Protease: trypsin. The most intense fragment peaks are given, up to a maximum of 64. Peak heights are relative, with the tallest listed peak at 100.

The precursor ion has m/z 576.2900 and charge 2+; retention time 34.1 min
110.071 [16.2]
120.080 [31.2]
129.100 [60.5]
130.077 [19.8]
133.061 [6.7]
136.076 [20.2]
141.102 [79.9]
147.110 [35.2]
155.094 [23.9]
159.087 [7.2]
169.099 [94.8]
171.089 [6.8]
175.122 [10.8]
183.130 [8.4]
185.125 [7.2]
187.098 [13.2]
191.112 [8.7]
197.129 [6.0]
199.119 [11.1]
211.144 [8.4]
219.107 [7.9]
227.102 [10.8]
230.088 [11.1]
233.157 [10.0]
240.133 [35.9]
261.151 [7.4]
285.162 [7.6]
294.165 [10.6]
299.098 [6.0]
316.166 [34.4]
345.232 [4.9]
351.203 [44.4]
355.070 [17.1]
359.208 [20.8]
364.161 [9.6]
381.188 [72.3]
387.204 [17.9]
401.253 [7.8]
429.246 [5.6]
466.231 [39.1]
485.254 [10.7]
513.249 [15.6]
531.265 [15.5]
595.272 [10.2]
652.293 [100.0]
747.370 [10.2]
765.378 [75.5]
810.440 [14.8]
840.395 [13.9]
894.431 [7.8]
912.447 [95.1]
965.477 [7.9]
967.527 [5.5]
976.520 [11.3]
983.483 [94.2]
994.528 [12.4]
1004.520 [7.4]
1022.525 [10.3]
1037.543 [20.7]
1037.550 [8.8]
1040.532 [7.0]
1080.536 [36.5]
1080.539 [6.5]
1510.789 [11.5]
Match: APAFIGEN(deam)GFK (confidence 0.99)
Modified residues: deamidation on N8
Elemental formula: C54H78N12O16
Calculated mass: 1150.5659 Da
Precursor mass error: -0.4 ppm
Explained intensity: 58%
Residues the ladder does not order: G9-K11
Annotated peaks: 351.203 (y3), 466.231 (y4), 595.272 (y5), 652.293 (y6), 765.378 (y7), 912.447 (y8), 983.483 (y9), 1080.536 (y10), 169.099 (b2), 240.133 (b3), 387.204 (b4), 747.370 (y7-18), 894.431 (y8-18), 965.477 (y9-18), 840.395 (b9-18), 141.102 (a2), 359.208 (a4), 316.166 (internal PAF), 429.246 (internal PAFI), 120.080 (Imm-F)